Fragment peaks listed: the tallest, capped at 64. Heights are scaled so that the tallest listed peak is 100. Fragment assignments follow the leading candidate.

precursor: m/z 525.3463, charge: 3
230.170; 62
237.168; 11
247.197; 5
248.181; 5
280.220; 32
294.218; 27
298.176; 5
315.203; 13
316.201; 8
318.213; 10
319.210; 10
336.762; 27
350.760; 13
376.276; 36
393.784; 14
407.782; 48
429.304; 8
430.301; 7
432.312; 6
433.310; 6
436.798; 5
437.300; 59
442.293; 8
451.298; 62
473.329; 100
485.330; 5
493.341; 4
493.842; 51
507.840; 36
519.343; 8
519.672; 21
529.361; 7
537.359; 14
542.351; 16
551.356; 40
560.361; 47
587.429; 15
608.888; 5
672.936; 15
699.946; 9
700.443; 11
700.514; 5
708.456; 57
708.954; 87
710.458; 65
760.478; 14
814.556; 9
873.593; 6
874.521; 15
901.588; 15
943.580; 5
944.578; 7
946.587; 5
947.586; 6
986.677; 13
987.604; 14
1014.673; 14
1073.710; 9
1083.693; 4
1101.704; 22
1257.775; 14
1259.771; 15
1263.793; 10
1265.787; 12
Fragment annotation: {"230.170": "tag ion", "237.168": "y(2)(2+)", "294.218": "b(1)(2+)", "298.176": "int LSP", "350.760": "b(2)(2+)", "376.276": "y(1)", "407.782": "b(3)(2+)", "442.293": "b(4)-18(2+)", "451.298": "b(4)(2+)", "473.329": "y(2)", "507.840": "b(5)(2+)", "519.343": "prec-18(3+)", "519.672": "prec-17(3+)", "542.351": "y(3)-18", "551.356": "b(6)(2+)", "560.361": "y(3)", "587.429": "b(1)", "700.514": "b(2)", "760.478": "y(5)", "814.556": "b(3)", "873.593": "a(4)", "874.521": "y(6)", "901.588": "b(4)", "986.677": "a(5)", "987.604": "y(7)", "1014.673": "b(5)", "1073.710": "a(6)", "1083.693": "b(6)-18", "1101.704": "b(6)"}
Hits:
#1 [+229.1629]-K[+229.1629]INSLSPK[+229.1629] [99%]
PTMs: a TMT 6/10/11-plex tag on the N-terminus, a TMT 6/10/11-plex tag on K1 and a TMT 6/10/11-plex tag on K8
Calculated mass: 1573.0172 Da
Precursor mass error: -0.1 ppm
Explained intensity: 53%
Backbone bonds with an ion: 7 of 7
Protein's organism: Rattus norvegicus
Neutral mass: 1573.017 Da
Order not shown by the fragments: none

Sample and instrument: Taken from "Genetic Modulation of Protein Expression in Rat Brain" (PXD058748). Sample from Rattus norvegicus. Sample conditions: material: whole brain. Proteins were cut into peptides with trypsin. The mass spectrometer used was Orbitrap Fusion, with HCD as the fragmentation method.